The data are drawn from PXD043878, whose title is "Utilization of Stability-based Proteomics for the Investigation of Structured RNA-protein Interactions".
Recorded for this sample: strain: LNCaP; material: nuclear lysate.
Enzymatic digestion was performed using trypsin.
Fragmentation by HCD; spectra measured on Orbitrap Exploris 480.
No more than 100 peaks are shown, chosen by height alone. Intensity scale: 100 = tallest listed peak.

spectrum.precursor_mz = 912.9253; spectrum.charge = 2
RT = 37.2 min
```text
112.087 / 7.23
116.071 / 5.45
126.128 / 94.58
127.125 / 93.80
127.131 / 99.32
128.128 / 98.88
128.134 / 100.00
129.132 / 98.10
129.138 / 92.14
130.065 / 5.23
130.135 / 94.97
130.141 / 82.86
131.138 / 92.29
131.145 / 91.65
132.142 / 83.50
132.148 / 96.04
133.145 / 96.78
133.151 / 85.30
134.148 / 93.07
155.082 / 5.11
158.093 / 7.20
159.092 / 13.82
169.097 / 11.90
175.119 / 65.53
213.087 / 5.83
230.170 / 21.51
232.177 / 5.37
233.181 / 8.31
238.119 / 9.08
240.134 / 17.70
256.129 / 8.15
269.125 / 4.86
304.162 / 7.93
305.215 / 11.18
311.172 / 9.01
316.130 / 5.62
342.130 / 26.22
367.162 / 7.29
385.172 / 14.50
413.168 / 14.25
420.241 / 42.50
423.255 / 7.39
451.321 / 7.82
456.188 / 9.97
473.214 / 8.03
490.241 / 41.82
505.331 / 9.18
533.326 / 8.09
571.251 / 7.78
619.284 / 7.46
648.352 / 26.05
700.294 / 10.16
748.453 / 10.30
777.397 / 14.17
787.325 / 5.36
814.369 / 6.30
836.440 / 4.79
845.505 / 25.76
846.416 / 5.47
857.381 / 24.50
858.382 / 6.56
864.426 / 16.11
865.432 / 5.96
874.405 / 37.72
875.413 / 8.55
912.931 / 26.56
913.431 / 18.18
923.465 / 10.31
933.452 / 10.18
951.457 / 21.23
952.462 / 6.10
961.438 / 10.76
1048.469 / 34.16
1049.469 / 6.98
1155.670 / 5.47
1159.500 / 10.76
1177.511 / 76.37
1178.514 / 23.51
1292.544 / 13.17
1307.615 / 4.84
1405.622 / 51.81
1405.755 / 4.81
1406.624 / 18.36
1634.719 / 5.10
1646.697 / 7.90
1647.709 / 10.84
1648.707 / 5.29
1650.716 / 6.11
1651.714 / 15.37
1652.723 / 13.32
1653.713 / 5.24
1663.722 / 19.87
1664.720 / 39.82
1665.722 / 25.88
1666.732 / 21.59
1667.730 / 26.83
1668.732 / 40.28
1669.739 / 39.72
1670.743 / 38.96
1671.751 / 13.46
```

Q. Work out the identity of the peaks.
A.
| m/z | ion |
|---|---|
| 175.119 | y(1) |
| 304.162 | y(2) |
| 490.241 | y(3) |
| 619.284 | y(4) |
| 874.405 | y(7) |
| 961.438 | y(8) |
| 1048.469 | y(9) |
| 1177.511 | y(10) |
| 1292.544 | y(11) |
| 1405.622 | y(12) |
| 420.241 | b(1) |
| 533.326 | b(2) |
| 648.352 | b(3) |
| 777.397 | b(4) |
| 864.426 | b(5) |
| 951.457 | b(6) |
| 158.093 | y(1)-NH3 |
| 473.214 | y(3)-NH3 |
| 857.381 | y(7)-NH3 |
| 1159.500 | y(10)-H2O |
| 846.416 | b(5)-H2O |
| 933.452 | b(6)-H2O |
| 505.331 | a(2) |
| 923.465 | a(6) |
| 912.931 | precursor²⁺ |
| 155.082 | int. PG |
| 238.119 | int. PGT-H2O |
| 256.129 | int. PGT |
| 316.130 | int. EW |
| 385.172 | int. PGTE |
| 571.251 | int. PGTEW |
| 700.294 | int. PGTEWE |
| 112.087 | immonium R-NH3 |
| 159.092 | immonium W |
| 305.215 | whole tag |
| 126.128 | reporter |
| 127.125 | reporter |
| 127.131 | reporter |
| 128.128 | reporter |
| 128.134 | reporter |
| 129.132 | reporter |
| 129.138 | reporter |
| 130.135 | reporter |
| 130.141 | reporter |
| 131.138 | reporter |
| 131.145 | reporter |
| 132.142 | reporter |
| 132.148 | reporter |
| 133.145 | reporter |
| 133.151 | reporter |
| 134.148 | reporter |
| 858.382 | y(7)-NH3 M+1 |
| 865.432 | b(5) M+1 |
| 875.413 | y(7) M+1 |
| 913.431 | precursor²⁺ M+1 |
| 952.462 | b(6) M+1 |
| 1049.469 | y(9) M+1 |
| 1178.514 | y(10) M+1 |
| 1406.624 | y(12) M+1 |

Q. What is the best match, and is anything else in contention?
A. {"[TMTpro]-DIDESSPGTEWER": "almost certain"}

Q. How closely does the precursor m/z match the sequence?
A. Theory gives m/z 912.9322; the error is then -7.5 ppm.

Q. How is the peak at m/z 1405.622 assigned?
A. Peak at m/z 1405.622, assigned y(12): the last 12 residues (IDESSPGTEWER), charge 1+.

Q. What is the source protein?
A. Clathrin light chain A (CLTA, P09496), residues 201 to 213.

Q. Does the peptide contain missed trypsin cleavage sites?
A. None were missed.